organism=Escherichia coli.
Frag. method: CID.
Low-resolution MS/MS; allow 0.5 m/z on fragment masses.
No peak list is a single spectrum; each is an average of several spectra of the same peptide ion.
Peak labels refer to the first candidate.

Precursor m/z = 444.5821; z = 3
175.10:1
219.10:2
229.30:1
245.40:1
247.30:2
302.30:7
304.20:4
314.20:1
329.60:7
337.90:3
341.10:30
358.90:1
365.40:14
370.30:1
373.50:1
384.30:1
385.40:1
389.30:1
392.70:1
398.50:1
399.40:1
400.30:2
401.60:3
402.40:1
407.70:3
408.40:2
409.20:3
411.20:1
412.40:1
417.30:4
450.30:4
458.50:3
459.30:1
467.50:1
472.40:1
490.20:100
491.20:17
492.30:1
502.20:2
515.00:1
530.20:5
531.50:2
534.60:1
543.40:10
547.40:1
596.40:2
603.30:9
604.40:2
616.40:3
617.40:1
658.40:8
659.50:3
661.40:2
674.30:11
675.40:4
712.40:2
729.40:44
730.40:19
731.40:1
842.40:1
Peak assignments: [(490.20, "y4"), (603.30, "y5"), (302.30, "y5^2"), (674.30, "y6"), (337.90, "y6^2"), (401.60, "y7^2"), (458.50, "y8^2"), (543.40, "y10^2"), (417.30, "b4"), (530.20, "b5"), (658.40, "b6"), (729.40, "b7"), (365.40, "b7^2"), (450.30, "b9^2"), (491.20, "y4 13C"), (604.40, "y5 13C"), (659.50, "b6 13C"), (675.40, "y6 13C"), (730.40, "b7 13C")]
Best match: VFGILQALGEER, 99%
PTMs: none | Share of listed intensity explained: 74% | Bond coverage: 7 of 11 | Protein match: HTH-type transcriptional regulator KdgR (kdgR, P76268) | Residues: 19-30 | Protein's organism: Escherichia coli